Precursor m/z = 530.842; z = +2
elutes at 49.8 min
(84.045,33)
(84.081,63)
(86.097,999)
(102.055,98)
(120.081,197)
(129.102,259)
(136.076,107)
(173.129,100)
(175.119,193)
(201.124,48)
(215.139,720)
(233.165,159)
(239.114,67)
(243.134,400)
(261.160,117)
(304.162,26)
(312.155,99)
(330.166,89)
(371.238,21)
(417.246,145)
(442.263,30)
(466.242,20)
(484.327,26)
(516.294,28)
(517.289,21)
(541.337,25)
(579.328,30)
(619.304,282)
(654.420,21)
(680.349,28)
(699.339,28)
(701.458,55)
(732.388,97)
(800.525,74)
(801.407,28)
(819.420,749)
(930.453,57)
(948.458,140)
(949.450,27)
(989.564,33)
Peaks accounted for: 701.458 y6, 800.525 y7 +V, 261.160 b2 +LF, 129.102 y1-18, 233.165 a2, 442.263 int. VVDK, 84.081 imm K-17, 86.097 imm L/I, 120.081 imm F
Call: LFVVDKVIK [high]
Theoretical neutral mass: 1059.6692 Da
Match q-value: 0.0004
Protein match: Ubiquitin carboxyl-terminal hydrolase 48 (Usp48, Q3V0C5)
Observed mass: 1059.669 Da
Order not shown by the fragments: L1-F2, V4-K9

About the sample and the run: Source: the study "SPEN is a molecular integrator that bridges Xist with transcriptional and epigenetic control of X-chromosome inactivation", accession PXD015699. The biological material was derived from Mus musculus. Recorded for this sample: material: nuclear extract; extract: GFP-trap immunoprecipitate. The protein sample was treated with trypsin for digestion. Fragment spectra were generated by HCD and measured on Q Exactive HF-X.